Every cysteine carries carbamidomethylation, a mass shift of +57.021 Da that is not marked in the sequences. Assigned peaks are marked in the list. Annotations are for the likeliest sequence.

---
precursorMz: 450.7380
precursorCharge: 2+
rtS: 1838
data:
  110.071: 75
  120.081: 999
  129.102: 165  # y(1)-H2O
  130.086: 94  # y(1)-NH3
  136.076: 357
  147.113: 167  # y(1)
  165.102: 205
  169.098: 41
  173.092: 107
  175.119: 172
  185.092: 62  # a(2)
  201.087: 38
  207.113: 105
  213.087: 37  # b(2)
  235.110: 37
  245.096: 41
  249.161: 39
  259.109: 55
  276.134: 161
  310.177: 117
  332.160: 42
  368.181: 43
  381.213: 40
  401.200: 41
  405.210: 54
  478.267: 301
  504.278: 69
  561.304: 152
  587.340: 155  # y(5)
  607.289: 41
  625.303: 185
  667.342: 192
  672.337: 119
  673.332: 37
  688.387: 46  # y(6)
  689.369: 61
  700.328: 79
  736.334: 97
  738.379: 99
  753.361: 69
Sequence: DPTPETLK - 0.65
Neutral mass: 899.461 Da

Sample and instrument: Material from Danio rerio was analysed. Zebrafish carrying CRISPR knockout alleles of naa80, the actin N-terminal acetyltransferase, were used to test whether Naa80 acetylates actins in vivo. Skeletal muscle, heart and gut from wild-type, heterozygous and homozygous (two allele) adult fish were analysed by shotgun proteomics to read actin N-terminal acetylation status. Digest: trypsin. The fragmentation method was HCD, and the measurements were made on Orbitrap Exploris 480.